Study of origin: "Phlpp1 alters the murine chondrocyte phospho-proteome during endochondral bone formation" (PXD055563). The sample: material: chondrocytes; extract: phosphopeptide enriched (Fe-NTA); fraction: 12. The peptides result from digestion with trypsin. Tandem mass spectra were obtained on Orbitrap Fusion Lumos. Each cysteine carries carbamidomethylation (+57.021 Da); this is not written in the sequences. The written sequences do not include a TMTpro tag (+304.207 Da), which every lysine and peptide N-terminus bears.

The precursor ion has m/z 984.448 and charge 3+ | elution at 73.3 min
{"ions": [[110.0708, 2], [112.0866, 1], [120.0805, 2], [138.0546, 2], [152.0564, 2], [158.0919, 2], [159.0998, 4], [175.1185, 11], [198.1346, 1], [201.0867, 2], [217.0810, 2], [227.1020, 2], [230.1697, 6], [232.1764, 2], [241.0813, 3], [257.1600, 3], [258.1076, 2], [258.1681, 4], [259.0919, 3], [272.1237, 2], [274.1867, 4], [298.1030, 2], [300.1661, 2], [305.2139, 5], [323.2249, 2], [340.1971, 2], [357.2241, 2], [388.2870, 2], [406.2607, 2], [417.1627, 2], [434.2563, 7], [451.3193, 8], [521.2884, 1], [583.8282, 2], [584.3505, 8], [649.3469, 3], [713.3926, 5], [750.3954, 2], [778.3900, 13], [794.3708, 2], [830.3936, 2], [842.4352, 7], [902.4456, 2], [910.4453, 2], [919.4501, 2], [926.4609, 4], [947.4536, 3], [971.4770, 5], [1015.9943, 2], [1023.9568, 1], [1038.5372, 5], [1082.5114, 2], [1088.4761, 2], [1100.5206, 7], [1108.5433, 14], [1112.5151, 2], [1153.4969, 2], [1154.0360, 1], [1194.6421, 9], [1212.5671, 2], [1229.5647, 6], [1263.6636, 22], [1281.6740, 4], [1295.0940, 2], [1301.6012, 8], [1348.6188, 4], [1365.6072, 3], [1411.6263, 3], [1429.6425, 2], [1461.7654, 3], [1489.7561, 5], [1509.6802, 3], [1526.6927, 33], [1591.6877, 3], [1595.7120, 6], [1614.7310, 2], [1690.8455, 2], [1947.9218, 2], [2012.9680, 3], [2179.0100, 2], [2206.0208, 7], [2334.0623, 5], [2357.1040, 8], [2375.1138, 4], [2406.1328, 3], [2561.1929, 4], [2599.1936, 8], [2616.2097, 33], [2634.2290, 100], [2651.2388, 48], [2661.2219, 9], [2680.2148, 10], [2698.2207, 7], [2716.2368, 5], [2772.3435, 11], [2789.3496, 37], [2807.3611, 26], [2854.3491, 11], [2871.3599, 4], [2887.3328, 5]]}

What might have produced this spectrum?
ESQEFLRS[+79.9663]PEAEEEEEQVM[+15.9949]VR
Conf.: 99%

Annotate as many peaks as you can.
R-NH3 immonium = 112.0866, F immonium = 120.0805, y1-NH3 = 158.0919, y1 = 175.1185, y2-NH3 = 257.1600, y2 = 274.1867, intact tag = 305.2139, y3-CH4SO = 357.2241, a1 = 406.2607, b1 = 434.2563, b2 = 521.2884, y5-CH4SO = 584.3505, b3 = 649.3469, y6-CH4SO = 713.3926, a4 = 750.3954, b4 = 778.3900, b10++ = 794.3708, y7-CH4SO = 842.4352, y8-CH4SO = 971.4770, b6 = 1038.5372, y9-CH4SO = 1100.5206, b7 = 1194.6421, y10-CH4SO = 1229.5647, b8-H3PO4 = 1263.6636, y12-CH4SO = 1429.6425, b10-H3PO4 = 1489.7561, y13-CH4SO = 1526.6927, b14-H3PO4 = 1947.9218, b16-H3PO4 = 2206.0208, b17-H3PO4 = 2334.0623

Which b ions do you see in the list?
b1, b2, b3, b4, b6, b7 and b10.

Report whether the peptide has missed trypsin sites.
Yes, 1; the enzyme did not cut after R7.

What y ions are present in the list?
y1 and y2.

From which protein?
Nestin (Nes, Q6P5H2), residues 956 to 976.